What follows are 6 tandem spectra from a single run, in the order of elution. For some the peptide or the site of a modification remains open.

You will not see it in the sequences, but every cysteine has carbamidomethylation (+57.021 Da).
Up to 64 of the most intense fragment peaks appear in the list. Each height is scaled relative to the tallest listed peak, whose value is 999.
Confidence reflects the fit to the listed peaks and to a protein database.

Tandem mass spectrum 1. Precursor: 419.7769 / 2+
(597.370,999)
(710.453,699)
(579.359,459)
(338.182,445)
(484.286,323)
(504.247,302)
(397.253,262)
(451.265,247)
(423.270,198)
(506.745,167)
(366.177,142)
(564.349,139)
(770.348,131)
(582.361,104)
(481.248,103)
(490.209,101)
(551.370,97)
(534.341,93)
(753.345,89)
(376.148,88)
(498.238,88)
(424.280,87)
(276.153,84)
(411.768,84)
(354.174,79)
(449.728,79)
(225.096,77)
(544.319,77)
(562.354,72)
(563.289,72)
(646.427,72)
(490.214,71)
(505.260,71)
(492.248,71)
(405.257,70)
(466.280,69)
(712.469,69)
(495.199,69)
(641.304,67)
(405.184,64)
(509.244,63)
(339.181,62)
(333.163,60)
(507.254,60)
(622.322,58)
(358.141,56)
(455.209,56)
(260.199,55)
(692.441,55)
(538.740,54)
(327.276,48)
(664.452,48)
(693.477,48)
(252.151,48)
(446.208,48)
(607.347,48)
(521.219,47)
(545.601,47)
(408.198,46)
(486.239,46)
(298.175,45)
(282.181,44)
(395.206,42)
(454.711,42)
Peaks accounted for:
597.370,y5
710.453,y6
579.359,b5
338.182,internal ISH
484.286,y4
397.253,y3
451.265,internal LISH
466.280,y4-H2O
260.199,y2
692.441,b6
327.276,a3
664.452,a6
Peptide: KLISHIK (95%)
PTMs: none; Chemical formula: C39H71N11O9; Calculated monoisotopic mass: 837.5436 Da

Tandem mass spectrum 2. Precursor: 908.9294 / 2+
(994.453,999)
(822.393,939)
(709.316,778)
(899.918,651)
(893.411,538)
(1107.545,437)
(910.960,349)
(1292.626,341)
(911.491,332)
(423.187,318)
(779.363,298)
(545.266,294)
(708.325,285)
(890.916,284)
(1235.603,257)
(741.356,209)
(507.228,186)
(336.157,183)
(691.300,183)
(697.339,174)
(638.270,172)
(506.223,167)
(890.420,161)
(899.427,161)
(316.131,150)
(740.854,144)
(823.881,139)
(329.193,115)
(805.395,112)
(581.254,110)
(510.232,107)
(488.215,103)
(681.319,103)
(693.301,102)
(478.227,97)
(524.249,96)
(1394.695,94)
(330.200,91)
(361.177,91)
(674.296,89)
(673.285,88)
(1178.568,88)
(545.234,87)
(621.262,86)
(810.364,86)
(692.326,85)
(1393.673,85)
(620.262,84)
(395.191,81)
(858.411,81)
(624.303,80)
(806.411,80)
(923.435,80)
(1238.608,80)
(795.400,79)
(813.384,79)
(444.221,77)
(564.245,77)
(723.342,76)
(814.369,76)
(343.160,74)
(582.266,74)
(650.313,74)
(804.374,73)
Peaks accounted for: no ion series assigned
Peptide: not identified
A peptide near this m/z would explain some peaks: TAYSTGGAITNAYTNGPR (2+), giving y3 329.193, b3 336.157, b4 423.187, b6 581.254, b8 709.316

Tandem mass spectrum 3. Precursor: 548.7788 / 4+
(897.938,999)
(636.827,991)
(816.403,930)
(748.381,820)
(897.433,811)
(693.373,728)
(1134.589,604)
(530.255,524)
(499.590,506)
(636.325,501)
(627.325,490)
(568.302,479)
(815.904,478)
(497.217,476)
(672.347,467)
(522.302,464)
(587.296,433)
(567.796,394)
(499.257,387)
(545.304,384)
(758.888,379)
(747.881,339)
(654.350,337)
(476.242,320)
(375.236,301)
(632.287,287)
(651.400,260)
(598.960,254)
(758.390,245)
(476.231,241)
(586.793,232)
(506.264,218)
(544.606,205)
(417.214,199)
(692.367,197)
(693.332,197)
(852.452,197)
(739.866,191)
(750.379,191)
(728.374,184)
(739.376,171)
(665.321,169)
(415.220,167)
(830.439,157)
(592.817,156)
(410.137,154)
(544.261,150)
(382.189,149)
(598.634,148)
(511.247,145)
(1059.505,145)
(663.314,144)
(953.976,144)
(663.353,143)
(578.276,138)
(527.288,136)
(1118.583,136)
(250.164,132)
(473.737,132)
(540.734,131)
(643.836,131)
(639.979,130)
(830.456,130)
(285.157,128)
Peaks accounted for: no ion series assigned
Peptide: not identified
A peptide near this m/z would explain some peaks: VANLYDMLHPNASDKFTVR (4+), giving b3 285.157, y3 375.236, y4 522.302, y7 852.452, y10 1134.589

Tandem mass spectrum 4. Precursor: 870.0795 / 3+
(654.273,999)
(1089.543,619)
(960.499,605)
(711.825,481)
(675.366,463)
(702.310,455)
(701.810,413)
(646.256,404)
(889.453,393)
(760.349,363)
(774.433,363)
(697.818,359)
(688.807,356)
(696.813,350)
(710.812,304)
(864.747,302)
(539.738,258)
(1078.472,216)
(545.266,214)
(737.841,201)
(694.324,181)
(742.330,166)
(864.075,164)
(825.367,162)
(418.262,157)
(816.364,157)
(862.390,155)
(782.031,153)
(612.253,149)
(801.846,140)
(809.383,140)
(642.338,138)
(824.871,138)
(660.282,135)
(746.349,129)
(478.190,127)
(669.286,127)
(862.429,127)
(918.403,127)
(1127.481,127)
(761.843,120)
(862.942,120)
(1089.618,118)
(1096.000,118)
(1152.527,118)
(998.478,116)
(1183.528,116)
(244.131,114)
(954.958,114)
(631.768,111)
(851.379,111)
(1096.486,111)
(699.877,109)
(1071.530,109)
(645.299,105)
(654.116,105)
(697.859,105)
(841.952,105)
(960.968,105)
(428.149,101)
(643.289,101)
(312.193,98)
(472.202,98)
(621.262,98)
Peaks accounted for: no ion series assigned
Peptide: no reliable match

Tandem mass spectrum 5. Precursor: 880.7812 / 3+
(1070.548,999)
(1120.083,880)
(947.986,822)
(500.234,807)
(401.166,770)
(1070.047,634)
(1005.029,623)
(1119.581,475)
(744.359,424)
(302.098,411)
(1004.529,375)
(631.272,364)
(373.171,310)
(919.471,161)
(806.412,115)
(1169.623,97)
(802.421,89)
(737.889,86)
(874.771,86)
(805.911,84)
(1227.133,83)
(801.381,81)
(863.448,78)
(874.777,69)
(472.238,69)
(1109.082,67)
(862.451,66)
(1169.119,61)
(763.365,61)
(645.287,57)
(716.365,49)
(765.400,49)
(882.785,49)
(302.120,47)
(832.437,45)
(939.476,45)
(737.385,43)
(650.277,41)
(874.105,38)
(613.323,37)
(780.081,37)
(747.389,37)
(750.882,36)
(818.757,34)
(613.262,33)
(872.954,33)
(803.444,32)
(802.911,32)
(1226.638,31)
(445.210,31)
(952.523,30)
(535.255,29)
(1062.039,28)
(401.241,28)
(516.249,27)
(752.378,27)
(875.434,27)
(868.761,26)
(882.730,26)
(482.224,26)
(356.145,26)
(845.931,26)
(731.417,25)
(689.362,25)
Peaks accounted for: no ion series assigned
Peptide: not identified
A peptide near this m/z would explain some peaks: DADVVMLGNLHPLVQSSVLDQMEK (3+), giving b3 302.098, b4 401.166, b5 500.234, y4 535.255, b6 631.272, y5 650.277, b7 744.359, y6 763.365, b8 801.381

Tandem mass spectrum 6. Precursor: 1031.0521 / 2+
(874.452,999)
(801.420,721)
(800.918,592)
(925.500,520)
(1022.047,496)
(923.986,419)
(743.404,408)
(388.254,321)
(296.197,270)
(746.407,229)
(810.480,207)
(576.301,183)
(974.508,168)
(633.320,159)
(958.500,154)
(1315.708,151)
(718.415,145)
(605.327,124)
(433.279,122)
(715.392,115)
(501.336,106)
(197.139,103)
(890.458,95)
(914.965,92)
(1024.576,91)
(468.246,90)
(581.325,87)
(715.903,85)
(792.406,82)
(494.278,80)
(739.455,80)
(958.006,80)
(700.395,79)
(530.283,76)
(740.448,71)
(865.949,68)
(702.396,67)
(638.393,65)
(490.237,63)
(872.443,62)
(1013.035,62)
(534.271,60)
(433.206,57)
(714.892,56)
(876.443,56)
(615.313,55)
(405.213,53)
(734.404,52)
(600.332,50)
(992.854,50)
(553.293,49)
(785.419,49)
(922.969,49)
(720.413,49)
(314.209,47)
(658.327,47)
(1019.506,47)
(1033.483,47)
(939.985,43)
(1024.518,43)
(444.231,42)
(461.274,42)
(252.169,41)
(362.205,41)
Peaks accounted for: no ion series assigned
Peptide: unidentified
A peptide near this m/z would explain some peaks: ITVFNGLGSFVDATHIAVAK (2+), giving b3 314.209, y4 388.254, b4 461.274, y5 501.336, y8 810.480, y10 1024.576, y13 1315.708

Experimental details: Taxonomy: Flavobacterium sp. F52. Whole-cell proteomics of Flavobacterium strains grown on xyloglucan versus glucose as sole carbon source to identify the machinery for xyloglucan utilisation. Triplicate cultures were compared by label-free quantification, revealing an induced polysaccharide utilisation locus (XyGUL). Conditions of this sample: strain: DSM2064 (UW101); material: whole cells; medium: minimal A medium with xyloglucan. The protein sample was treated with trypsin for digestion. Note that the instrument was Orbitrap Fusion.